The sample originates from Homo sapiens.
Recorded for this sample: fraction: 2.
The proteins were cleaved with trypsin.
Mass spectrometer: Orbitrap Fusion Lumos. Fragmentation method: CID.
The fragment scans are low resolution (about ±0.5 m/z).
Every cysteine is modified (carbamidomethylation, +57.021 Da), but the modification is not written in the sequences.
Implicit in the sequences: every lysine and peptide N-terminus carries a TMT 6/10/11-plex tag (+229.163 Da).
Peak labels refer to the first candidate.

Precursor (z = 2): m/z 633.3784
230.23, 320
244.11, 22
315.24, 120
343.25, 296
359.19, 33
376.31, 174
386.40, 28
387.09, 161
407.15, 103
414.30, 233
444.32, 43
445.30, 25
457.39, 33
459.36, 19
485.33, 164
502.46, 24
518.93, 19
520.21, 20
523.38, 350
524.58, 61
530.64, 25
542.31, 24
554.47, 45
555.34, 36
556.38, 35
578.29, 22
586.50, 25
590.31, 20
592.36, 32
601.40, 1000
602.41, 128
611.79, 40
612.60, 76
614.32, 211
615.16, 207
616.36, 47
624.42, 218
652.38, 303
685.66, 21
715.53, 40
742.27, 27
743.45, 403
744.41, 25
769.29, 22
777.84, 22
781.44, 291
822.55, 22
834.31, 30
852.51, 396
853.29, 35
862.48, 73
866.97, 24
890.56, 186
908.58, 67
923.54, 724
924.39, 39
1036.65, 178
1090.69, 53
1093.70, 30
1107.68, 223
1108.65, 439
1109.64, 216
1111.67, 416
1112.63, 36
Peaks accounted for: y1 = 376.31 | y2 = 523.38 | y3 = 652.38 | y4 = 781.44 | y5 = 852.51 | y6 = 923.54 | b1 = 343.25 | b2 = 414.30 | b3 = 485.33 | b4 = 614.32 | b5 = 743.45 | b6 = 890.56 | y1-NH3 = 359.19 | a1 = 315.24 | a2 = 386.40 | a3 = 457.39 | a5 = 715.53 | a6 = 862.48 | p-H2O++ = 624.42 | b5 M+1 = 744.41 | y6 M+1 = 924.39
Leading candidate: LAAEEFK
Certainty: tentative
Not ruled out: IAAEEFK - doubtful
The I/L forms fit the peaks equally well.
Precursor neutral mass: 1264.742 Da